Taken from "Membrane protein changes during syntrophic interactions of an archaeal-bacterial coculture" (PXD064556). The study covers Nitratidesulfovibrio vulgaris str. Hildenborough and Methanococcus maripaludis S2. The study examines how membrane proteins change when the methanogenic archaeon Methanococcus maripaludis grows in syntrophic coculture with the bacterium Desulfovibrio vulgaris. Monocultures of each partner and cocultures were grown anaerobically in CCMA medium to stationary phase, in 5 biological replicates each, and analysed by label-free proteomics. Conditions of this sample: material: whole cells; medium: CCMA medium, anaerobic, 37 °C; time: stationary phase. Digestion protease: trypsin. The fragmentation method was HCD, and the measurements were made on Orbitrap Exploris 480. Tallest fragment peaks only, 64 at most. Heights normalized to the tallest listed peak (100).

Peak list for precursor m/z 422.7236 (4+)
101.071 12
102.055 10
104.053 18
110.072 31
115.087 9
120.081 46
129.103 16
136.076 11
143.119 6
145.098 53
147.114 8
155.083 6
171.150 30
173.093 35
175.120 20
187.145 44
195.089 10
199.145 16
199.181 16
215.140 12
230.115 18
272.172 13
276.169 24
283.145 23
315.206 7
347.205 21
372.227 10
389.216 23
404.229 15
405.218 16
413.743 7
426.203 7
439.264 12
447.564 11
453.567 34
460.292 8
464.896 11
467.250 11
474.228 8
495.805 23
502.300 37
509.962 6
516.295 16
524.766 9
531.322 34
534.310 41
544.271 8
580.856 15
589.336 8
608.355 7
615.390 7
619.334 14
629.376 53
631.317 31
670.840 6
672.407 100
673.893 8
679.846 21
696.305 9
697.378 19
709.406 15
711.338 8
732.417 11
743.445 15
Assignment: VVMPGGVDSHTHVAGPK - 99%
Formula: C73H118N22O22S | Share of listed intensity explained: 22% | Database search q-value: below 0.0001 | Protein match: Formylmethanofuran dehydrogenase, subunit A (fmdA, Q6LZW4) | Protein's organism: Methanococcus maripaludis | Order not shown by the fragments: G5-V7, S9-H10, H12-V13, A14-P16
Peak identities: imm(M) = 104.053, imm(H) = 110.072, y(1)-H2O = 129.103, y(1) = 147.114, a(2) = 171.150, b(2) = 199.145, y(4) = 372.227, PGGVD internal = 426.203, y(14)^3 = 453.567, y(9)^2 = 467.250, y(10)^2 = 524.766, y(6) = 608.355, y(13)^2 = 631.317, y(14)-H2O^2 = 670.840, y(14)^2 = 679.846, y(7) = 709.406
Probable second peptide in the scan: TAGLLGQGK/2 at m/z 422.75, with b(2) = 173.093, b(3) = 230.115, y(4) = 389.216, y(5) = 502.300, y(6) = 615.390, y(7) = 672.407, y(8) = 743.445